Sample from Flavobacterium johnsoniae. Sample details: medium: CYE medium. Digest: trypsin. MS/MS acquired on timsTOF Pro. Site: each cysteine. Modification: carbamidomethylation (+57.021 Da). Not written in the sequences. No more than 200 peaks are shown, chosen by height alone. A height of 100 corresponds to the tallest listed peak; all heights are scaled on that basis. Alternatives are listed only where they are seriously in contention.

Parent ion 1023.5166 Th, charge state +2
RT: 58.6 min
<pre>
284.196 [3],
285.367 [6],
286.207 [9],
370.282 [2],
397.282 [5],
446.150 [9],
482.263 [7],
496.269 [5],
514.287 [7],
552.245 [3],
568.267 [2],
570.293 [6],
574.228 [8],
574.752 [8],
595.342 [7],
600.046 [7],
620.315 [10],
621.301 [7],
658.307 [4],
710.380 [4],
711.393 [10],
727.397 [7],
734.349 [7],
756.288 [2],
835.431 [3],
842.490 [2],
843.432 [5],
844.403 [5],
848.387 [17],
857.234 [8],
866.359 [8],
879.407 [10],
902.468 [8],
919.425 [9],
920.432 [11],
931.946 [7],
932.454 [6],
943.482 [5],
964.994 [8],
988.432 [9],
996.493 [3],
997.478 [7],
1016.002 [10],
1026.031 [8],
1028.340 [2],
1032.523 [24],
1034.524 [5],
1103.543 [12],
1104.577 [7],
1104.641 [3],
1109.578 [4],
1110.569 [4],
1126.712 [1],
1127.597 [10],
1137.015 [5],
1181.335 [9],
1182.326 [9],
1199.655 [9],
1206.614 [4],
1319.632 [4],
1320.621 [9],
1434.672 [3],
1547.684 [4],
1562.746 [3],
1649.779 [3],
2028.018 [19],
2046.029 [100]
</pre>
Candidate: AIVISENDTALANNDMVQK
Estimated confidence: secure, 99%
Calculated mass: 2045.0099 Da | Explained intensity: 47% | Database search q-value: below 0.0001 | From protein: Candidate alpha-glycosidase Glycoside hydrolase family 97 (Fjoh_4959, A5FA11) | Precursor neutral mass: 2045.019 Da | Stretches of unproven order: A1-V3, S5-N7, D8-T9, D15-K19
Labelled peaks:
b3 284.196
b4 397.282
internal-SEND 446.150
b6-H2O 595.342
y5 620.315
b7-NH3 710.380
b7 727.397
y6 734.349
y7 848.387
y8 919.425
y8 iso1 920.432
b9 943.482
b10-H2O 996.493
b10-NH3 997.478
y9 1032.523
y10 1103.543
b11-H2O 1109.578
b11 1127.597
y12 1319.632
precursor 2046.029